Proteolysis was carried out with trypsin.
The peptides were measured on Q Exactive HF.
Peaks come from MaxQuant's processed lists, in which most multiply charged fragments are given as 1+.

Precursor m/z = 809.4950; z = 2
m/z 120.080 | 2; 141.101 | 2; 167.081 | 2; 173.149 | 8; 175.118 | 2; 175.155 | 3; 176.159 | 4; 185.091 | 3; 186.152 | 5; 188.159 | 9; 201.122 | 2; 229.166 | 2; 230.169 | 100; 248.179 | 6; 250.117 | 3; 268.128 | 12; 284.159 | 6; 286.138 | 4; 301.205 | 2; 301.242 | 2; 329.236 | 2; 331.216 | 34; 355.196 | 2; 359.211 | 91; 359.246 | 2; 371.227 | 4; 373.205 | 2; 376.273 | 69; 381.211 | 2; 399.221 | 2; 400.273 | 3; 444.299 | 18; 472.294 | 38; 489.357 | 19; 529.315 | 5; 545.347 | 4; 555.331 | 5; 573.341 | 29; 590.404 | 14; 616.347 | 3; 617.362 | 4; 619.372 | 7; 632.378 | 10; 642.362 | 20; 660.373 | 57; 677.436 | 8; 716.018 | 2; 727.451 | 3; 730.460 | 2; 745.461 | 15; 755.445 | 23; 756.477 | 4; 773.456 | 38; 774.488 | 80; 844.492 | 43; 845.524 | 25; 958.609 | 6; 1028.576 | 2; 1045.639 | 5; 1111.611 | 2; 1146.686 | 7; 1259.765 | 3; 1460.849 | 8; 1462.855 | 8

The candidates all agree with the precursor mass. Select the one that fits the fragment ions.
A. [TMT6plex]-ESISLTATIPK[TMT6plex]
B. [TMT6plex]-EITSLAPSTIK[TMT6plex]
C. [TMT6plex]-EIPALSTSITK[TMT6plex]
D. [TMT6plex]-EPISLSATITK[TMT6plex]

B, namely [TMT6plex]-EITSLAPSTIK[TMT6plex].

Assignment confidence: 99%
Fragment ions:
- int(PS-H2O), 167.081
- int(PS), 185.091
- int(SL), 201.122
- whole tag, 230.169
- int(PST-H2O), 268.128
- int(PST), 286.138
- a1, 331.216
- b1, 359.211
- y1-NH3, 359.246
- int(TSLA), 373.205
- y1, 376.273
- int(PSTI), 399.221
- a2, 444.299
- b2, 472.294
- y2, 489.357
- a3, 545.347
- b3-H2O, 555.331
- b3, 573.341
- y3, 590.404
- a4, 632.378
- b4-H2O, 642.362
- b4, 660.373
- y4, 677.436
- a5, 745.461
- b5-H2O, 755.445
- y5-H2O, 756.477
- b5, 773.456
- y5, 774.488
- b6, 844.492
- y6, 845.524
- y7, 958.609
- b8, 1028.576
- y8, 1045.639
- b9-H2O, 1111.611
- y9, 1146.686
- y10, 1259.765